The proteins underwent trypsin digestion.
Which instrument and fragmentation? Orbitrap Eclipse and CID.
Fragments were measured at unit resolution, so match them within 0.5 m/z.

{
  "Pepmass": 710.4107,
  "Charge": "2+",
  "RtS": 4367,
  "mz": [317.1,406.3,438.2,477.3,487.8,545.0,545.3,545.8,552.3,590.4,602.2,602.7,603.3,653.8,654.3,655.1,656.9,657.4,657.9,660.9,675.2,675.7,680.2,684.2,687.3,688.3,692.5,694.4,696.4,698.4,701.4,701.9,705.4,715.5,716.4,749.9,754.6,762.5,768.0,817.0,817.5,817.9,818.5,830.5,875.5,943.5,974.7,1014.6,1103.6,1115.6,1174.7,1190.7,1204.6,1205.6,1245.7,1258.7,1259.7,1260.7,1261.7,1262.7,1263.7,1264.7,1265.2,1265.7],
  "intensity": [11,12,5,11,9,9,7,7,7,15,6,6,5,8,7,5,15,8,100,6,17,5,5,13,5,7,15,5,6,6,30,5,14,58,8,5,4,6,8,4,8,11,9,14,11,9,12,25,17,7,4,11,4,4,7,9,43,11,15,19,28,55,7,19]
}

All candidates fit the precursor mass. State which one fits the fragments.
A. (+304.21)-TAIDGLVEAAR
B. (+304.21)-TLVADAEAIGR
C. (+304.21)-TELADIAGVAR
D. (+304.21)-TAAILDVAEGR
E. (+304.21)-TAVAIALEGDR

Answer: A ((+304.21)-TAIDGLVEAAR). Matched b and y fragment ions: 17 for A, 5 for B, 5 for C, 5 for D and 5 for E.

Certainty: 99%
Assigned peaks: y3 317.1, b1 406.3, b2 477.3, y5 545.3, b3 590.4, b4-H2O 687.3, y7-NH3 698.4, precursor-H2O(2+) 701.4, b4 705.4, y7 715.5, y7 isotope 716.4, b5 762.5, y8 830.5, b6 875.5, y9 943.5, b7 974.7, y10 1014.6, b8 1103.6, b9 1174.7, b10 1245.7